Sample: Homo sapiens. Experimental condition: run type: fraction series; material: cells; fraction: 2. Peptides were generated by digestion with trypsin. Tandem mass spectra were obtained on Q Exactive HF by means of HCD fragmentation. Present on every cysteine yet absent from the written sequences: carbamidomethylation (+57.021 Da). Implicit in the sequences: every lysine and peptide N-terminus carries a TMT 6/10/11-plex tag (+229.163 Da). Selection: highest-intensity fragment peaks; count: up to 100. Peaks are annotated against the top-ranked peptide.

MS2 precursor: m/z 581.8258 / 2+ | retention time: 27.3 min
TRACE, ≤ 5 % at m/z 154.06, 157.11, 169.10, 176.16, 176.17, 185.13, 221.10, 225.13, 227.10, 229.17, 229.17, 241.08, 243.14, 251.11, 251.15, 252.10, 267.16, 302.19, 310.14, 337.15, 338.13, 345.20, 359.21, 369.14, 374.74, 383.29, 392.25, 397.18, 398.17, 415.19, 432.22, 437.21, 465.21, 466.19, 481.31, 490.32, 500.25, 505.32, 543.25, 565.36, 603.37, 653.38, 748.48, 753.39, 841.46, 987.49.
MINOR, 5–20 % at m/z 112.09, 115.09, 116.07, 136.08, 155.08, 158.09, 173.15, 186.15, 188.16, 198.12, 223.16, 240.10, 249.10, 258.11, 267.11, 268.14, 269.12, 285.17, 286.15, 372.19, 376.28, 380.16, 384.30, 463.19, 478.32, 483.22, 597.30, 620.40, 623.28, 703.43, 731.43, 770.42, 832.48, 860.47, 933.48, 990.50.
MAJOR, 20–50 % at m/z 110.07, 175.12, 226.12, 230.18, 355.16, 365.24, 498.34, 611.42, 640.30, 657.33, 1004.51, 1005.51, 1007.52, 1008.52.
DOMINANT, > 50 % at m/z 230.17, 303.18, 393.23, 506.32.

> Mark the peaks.
112.09 [immonium R-NH3] | 136.08 [immonium Y] | 157.11 [y_1-H2O+] | 158.09 [y_1-NH3+] | 175.12 [y_1+] | 198.12 [PQ-CO internal] | 226.12 [PQ internal] | 230.17 [cleaved tag] | 240.10 [QE-H2O internal] | 258.11 [QE internal] | 285.17 [y_2-H2O+] | 286.15 [y_2-NH3+] | 303.18 [y_2+] | 337.15 [PQE-H2O internal] | 355.16 [PQE internal] | 365.24 [a_1+] | 393.23 [b_1+] | 415.19 [y_3-NH3+] | 432.22 [y_3+] | 478.32 [a_2+] | 483.22 [PQEQ internal] | 506.32 [b_2+] | 543.25 [y_4-NH3+] | 603.37 [b_3+] | 640.30 [y_5-NH3+] | 657.33 [y_5+] | 703.43 [a_4+] | 731.43 [b_4+] | 753.39 [y_6-NH3+] | 770.42 [y_6+] | 832.48 [a_5+] | 860.47 [b_5+]

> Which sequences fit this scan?
YLPQEQR [near certain, 99%]

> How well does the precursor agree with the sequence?
m/z (calc) = 581.8245; error = +2.2 ppm.